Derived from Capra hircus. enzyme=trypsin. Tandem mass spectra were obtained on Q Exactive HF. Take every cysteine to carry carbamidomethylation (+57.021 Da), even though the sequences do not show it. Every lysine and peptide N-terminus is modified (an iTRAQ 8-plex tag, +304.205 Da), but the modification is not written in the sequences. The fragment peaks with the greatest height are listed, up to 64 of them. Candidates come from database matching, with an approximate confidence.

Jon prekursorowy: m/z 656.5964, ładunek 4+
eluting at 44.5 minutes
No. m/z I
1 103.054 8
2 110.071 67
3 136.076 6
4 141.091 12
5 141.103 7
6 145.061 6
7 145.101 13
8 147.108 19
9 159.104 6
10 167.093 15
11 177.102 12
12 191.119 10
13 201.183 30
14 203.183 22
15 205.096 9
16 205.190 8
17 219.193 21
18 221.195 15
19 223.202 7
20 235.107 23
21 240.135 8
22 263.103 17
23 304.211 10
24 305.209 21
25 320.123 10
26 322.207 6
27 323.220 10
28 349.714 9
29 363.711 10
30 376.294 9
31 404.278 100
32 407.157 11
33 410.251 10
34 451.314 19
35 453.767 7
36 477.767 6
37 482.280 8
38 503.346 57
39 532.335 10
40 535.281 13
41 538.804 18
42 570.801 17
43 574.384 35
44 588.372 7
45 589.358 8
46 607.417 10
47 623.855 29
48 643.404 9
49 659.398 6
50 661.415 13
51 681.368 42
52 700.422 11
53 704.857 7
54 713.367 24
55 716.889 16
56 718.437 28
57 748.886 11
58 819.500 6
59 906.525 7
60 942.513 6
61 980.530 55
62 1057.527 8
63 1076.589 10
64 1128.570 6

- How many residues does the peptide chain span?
  19 residues in total.

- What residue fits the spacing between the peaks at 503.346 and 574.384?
  It works out to 71.038, which fits alanine (A) (residue mass 71.037).

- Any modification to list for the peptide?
  Yes, list deamidation on N10 and oxidation on M14.

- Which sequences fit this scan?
  1. VVASGFDFAN(deam)GISM(ox)SPDRK (prob. 0.95)

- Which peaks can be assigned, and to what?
  y1 = 451.31, y2 = 607.42, y2++ = 304.21, y4 = 819.50, y4++ = 410.25, y5 = 906.53, y5++ = 453.77, y7++ = 570.80, y10++ = 713.37, y11++ = 748.89, b1 = 404.28, b2 = 503.35, b3 = 574.38, b4 = 661.42, b5 = 718.44, b7 = 980.53, y7-CH4SO = 1076.59, y7-CH4SO++ = 538.80, y10-CH4SO++ = 681.37, y10-NH3++ = 704.86, y11-CH4SO++ = 716.89, b4-H2O = 643.40, b5-H2O = 700.42, internal-SG = 145.06, internal-GF-CO = 177.10, internal-GF = 205.10, internal-FD-CO = 235.11, internal-FD = 263.10, internal-GFD = 320.12, internal-SGFD = 407.16, whole tag = 305.21

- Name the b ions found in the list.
  b1, b2, b3, b4, b5 and b7.